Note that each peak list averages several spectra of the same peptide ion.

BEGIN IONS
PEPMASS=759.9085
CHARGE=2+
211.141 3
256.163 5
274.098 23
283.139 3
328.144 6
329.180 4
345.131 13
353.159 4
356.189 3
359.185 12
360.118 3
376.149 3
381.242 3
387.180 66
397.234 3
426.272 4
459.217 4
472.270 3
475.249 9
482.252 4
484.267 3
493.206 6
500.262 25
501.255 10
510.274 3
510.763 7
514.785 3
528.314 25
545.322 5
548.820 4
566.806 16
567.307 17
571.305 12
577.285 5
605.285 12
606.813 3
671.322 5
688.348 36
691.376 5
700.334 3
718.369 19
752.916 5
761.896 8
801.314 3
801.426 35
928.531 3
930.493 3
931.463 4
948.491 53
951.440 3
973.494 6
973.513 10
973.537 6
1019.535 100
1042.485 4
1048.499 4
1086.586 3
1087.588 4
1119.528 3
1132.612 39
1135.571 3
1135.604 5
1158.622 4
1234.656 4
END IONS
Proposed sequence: SDAIIAFLC(+57.02)GAKPR
Probability: 0.99
Monoisotopic mass: 1517.8024 Da
Matched peaks: 274.098 b3, 359.185 a4, 387.180 b4, 472.270 a5, 482.252 b5-H2O, 500.262 b5, 510.274 y9²⁺, 528.314 y5, 566.806 y10²⁺, 567.307 y10²⁺+i, 571.305 b6, 671.322 y6-NH3, 688.348 y6, 718.369 b7, 801.426 y7, 931.463 y8-NH3, 948.491 y8, 1019.535 y9, 1048.499 b10, 1119.528 b11, 1132.612 y10

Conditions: This sample is of Zea mays origin. Fragmentation: CID.